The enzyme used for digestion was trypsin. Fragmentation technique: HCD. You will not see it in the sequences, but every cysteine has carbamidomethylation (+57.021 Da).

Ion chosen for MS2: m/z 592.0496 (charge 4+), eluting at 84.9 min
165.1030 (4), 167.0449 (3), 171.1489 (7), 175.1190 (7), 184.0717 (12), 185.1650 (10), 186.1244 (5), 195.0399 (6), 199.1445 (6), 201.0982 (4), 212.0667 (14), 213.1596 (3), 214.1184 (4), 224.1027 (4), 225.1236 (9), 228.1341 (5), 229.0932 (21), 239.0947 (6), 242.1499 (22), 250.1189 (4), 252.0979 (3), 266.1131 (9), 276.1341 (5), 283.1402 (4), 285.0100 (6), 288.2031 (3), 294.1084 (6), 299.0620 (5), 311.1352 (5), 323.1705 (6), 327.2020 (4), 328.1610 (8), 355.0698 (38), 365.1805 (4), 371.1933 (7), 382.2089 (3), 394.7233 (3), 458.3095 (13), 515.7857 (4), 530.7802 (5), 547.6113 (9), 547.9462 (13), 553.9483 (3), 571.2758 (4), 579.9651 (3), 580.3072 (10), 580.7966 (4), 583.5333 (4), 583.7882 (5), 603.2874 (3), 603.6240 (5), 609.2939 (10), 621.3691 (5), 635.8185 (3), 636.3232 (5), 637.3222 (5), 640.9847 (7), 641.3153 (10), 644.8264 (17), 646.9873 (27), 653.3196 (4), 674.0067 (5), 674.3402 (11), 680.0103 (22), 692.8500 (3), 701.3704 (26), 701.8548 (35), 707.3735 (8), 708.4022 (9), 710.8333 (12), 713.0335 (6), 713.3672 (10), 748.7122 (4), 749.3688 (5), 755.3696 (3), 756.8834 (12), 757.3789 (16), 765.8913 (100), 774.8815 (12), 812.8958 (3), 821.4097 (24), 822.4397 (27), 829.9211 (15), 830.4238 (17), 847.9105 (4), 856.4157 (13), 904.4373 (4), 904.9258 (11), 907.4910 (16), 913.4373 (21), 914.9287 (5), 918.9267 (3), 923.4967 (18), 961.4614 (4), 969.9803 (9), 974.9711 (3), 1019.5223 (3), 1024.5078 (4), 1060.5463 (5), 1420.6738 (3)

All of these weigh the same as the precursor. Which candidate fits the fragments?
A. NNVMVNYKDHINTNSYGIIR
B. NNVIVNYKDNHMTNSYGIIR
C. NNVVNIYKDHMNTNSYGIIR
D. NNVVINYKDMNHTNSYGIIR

NNVVINYKDMNHTNSYGIIR, candidate D. Count the b and y ions that match: 15 for A, 22 for B, 22 for C and 24 for D.

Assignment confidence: high, 99%
Marked peaks:
m/z 171.1489: internal-VV-CO
m/z 175.1190: y1
m/z 185.1650: internal-VI-CO
m/z 186.1244: internal-NV-CO
m/z 199.1445: internal-VV
m/z 201.0982: a2
m/z 212.0667: b2-NH3
m/z 213.1596: internal-VI
m/z 214.1184: internal-NV
m/z 228.1341: internal-IN
m/z 229.0932: b2
m/z 288.2031: y2
m/z 311.1352: b3-NH3
m/z 327.2020: internal-VIN
m/z 328.1610: b3
m/z 458.3095: y4
m/z 530.7802: b9++
m/z 571.2758: y14+++
m/z 609.2939: y15+++
m/z 621.3691: y5
m/z 637.3222: b6-NH3
m/z 646.9873: y16+++
m/z 653.3196: b11++
m/z 680.0103: y17+++
m/z 708.4022: y6
m/z 710.8333: y12++
m/z 713.0335: y18+++
m/z 713.3672: y18+++ isotope
m/z 774.8815: y13++
m/z 822.4397: y7
m/z 847.9105: y14-NH3++
m/z 856.4157: y14++
m/z 904.4373: y15-H2O++
m/z 904.9258: y15-NH3++
m/z 913.4373: y15++
m/z 923.4967: y8
m/z 961.4614: y16-NH3++
m/z 969.9803: y16++
m/z 1019.5223: y17++
m/z 1060.5463: b9
m/z 1420.6738: y12